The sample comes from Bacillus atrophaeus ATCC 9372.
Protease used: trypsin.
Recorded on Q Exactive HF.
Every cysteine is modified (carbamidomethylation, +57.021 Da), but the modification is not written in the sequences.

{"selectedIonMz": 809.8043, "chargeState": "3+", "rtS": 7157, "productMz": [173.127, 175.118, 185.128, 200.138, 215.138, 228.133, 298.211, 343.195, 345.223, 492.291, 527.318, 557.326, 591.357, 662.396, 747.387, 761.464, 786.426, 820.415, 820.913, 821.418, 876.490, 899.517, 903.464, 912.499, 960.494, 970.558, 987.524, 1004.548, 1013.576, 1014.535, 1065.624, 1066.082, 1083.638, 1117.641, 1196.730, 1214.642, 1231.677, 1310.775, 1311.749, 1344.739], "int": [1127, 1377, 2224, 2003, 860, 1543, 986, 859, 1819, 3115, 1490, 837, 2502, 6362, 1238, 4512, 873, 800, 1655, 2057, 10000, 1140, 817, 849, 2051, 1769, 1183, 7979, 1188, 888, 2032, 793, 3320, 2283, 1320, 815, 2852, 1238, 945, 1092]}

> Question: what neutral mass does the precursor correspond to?
2426.391 Da, calculated as (m/z − 1.00728) × 3.

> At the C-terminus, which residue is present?
R (arginine).

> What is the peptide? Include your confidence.
1. LAITGAIKDSIINLQDVAVFGLR (prob. 0.99)

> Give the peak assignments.
876.49 is y8; 1004.55 is y9; 662.40 is y6; 761.46 is y7; 1083.64 is b11; 492.29 is y4; 1231.68 is y11; 591.36 is y5; 1117.64 is y10; 185.13 is b2; 1065.62 is b11-H2O; 200.14 is IN-CO internal; 345.22 is y3; 970.56 is b10; 228.13 is IN internal; 527.32 is b6; 175.12 is y1; 1196.73 is b12; 1310.78 is b13; 987.52 is y9-NH3; 298.21 is b3; 215.14 is IT internal; 343.20 is AITG internal; 1214.64 is y11-NH3

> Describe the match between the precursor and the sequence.
Theoretical m/z 809.8038; mass error +0.6 ppm.

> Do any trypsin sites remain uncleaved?
Yes; the enzyme missed 1, after K8.

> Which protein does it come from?
Ribosome biogenesis GTPase A (rbgA, A0ABM5LW78), residues 189 to 211.